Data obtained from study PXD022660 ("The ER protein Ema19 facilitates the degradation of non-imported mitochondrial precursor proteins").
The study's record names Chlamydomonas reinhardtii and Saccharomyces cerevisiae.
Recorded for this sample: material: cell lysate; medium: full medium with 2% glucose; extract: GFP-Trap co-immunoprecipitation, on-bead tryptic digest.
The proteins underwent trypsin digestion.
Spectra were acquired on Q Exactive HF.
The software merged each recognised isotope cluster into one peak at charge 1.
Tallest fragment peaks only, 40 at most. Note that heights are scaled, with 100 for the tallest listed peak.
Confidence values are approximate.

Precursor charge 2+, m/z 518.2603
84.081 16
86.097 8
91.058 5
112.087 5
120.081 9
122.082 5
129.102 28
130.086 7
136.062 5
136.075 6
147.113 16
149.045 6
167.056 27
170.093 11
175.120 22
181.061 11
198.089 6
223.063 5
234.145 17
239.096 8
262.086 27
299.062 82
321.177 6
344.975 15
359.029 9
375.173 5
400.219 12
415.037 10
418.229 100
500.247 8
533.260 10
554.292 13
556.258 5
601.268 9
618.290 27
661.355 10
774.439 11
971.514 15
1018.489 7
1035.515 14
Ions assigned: 147.113: y1 +K, 234.145: y2 +S, 321.177: y3 +S, 418.229: y4 +P, 533.260: y5 +D, 661.355: y6 +K, 774.439: y7 +L, 262.086: b2 +NM[Oxidation], 375.173: b3 +L, 618.290: b5 +KD, 129.102: y1-H2O, 130.086: y1-NH3, 400.219: y4-H2O, 198.089: b2-CH4SO, 554.292: b5-CH4SO, 601.268: b5-NH3, 1035.515: precursor, 84.081: immonium K-NH3, 86.097: immonium L/I
Likeliest peptide: NM[Oxidation]LKDPSSK
P(correct): 99%
Runners-up: n/a
PTMs: oxidation on M2; Molecular formula: C42H74N12O16S; Monoisotopic mass: 1034.5066 Da; Error: -0.6 ppm; Share of listed intensity explained: 55%; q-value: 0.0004; From protein: 2-isopropylmalate synthase (LEU4, P06208); Precursor neutral mass: 1034.506 Da; Order not fixed by the main ion series: N1-M2